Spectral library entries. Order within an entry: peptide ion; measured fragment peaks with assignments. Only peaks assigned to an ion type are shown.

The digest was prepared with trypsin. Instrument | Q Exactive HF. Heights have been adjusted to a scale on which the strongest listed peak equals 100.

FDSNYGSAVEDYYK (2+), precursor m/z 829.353
(120.081 83) (F immonium)
(129.102 85) (y1-H2O)
(130.086 11) (y1-NH3)
(136.076 100) (Y immonium)
(147.113 25) (y1)
(202.082 18) (int. SN)
(235.108 31) (a2)
(263.102 41) (b2)
(310.175 29) (y2)
(315.166 13) (int. GSAV)
(327.131 19) (int. YY)
(332.123 12) (b3-H2O)
(473.239 23) (y3)
(588.266 16) (y4)
(717.302 16) (y5)
(816.367 15) (y6)
(887.407 20) (y7)
(974.442 15) (y8)
(1031.449 34) (y9)
Est. probability: 99%

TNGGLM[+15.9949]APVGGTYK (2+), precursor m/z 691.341
(129.102 100) (y1-H2O)
(130.087 25) (y1-NH3)
(136.076 74) (Y immonium)
(147.113 35) (y1)
(216.098 29) (b2)
(228.134 17) (int. GGL)
(229.094 19) (int. NGG)
(310.177 21) (y2)
(525.268 46) (y5)
(624.339 15) (y6)
(721.387 91) (y7)
(792.418 50) (y8)
(875.466 26) (y9-CH4SO)
Est. probability: 99%